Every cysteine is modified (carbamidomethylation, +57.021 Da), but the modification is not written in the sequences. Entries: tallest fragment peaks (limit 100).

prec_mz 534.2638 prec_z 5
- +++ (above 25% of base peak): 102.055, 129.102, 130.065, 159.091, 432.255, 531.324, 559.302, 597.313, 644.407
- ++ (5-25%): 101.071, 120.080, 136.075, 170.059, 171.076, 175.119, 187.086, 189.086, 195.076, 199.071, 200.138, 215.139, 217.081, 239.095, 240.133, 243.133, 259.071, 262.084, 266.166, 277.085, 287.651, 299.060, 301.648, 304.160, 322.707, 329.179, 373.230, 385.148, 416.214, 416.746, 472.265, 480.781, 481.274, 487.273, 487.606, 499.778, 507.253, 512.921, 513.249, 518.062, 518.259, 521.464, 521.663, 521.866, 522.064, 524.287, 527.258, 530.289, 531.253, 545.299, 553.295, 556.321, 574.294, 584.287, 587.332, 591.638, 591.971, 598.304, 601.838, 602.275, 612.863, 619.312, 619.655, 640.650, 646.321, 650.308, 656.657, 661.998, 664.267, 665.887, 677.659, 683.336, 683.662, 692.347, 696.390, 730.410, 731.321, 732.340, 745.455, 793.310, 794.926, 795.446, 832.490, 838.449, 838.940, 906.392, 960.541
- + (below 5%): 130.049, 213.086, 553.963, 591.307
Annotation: 175.12 is y1 | 304.16 is y2 | 432.26 is y3 | 531.32 is y4 | 266.17 is y4++ | 644.41 is y5 | 322.71 is y5++ | 745.46 is y6 | 373.23 is y6++ | 832.49 is y7 | 416.75 is y7++ | 960.54 is y8 | 480.78 is y8++ | 545.30 is y9++ | 601.84 is y10++ | 665.89 is y11++ | 730.41 is y12++ | 487.27 is y12+++ | 794.93 is y13++ | 530.29 is y13+++ | 838.45 is y14++ | 559.30 is y14+++ | 597.31 is y15+++ | 646.32 is y16+++ | 200.14 is b2 | 329.18 is b3 | 416.21 is b4 | 301.65 is b5++ | 472.27 is y8-NH3++ | 584.29 is b5-H2O | 521.46 is p-CH4SO^5 | 531.25 is int KESW | 101.07 is Imm-Q | 102.06 is Imm-E | 159.09 is Imm-W | 487.61 is y12+++ M+1 | 521.66 is p-CH4SO^5 M+1 | 521.87 is p-CH4SO^5 M+2 | 522.06 is p-CH4SO^5 M+3
Proposed peptide: AKESWEM(+15.99)NSEEKLEQSTIVKER
Probability: 0.99
Runners-up: nothing close
Mods: oxidation on M7; Chemical formula: C112H183N31O42S; Calculated mass: 2666.2858 Da; Matched intensity: 44%; From protein: Peptidyl-prolyl cis-trans isomerase FKBP4 (FKBP4, Q02790); Species: Homo sapiens; Observed mass: 2666.283 Da

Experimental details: Biological source: Homo sapiens. Recorded for this sample: extract: whole proteome; method: triplex SILAC (light/medium/heavy), basic reversed-phase fractionation, Q Exactive; silac mix: light lenalidomide 1 uM, medium lenalidomide 10 uM, heavy DMSO; fraction: 16. The proteins underwent trypsin digestion. The spectra were recorded with HCD fragmentation.